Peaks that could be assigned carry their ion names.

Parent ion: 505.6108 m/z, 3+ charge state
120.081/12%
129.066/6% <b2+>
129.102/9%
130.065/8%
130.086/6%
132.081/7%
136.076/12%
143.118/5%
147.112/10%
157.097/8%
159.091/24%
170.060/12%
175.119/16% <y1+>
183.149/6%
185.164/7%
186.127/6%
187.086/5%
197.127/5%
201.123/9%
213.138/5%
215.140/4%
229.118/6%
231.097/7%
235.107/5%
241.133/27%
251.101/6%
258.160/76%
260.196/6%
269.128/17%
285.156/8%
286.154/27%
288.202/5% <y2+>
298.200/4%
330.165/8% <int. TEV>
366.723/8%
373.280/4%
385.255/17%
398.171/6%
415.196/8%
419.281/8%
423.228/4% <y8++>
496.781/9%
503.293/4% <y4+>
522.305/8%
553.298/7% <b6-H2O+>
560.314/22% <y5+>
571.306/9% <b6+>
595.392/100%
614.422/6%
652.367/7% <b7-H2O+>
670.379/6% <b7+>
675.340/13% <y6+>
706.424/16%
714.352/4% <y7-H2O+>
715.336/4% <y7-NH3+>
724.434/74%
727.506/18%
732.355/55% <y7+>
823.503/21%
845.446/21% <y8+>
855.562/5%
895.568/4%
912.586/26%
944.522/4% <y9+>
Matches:
#1 GALTEVVIGDGNTLR (very strong)
Monoisotopic mass: 1513.8100 Da; Share of listed intensity explained: 22%; Backbone bonds with an ion: 9 of 14; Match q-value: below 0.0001; Observed mass: 1513.811 Da
Apparently also in the isolation window: WVEPLPLR [z=2] - 286.154 b2+, 385.255 y3+, 415.196 b3+, 595.392 y5+, 724.434 y6+, 823.503 y7+

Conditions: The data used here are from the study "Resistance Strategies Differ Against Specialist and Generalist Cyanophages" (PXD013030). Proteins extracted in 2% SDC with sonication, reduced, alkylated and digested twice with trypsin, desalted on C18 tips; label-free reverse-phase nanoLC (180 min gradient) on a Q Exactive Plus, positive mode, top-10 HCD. Experimental condition: organism: Synechococcus; treatment: cyanophage infection. The enzyme used for digestion was trypsin. Precursor fragmentation: HCD.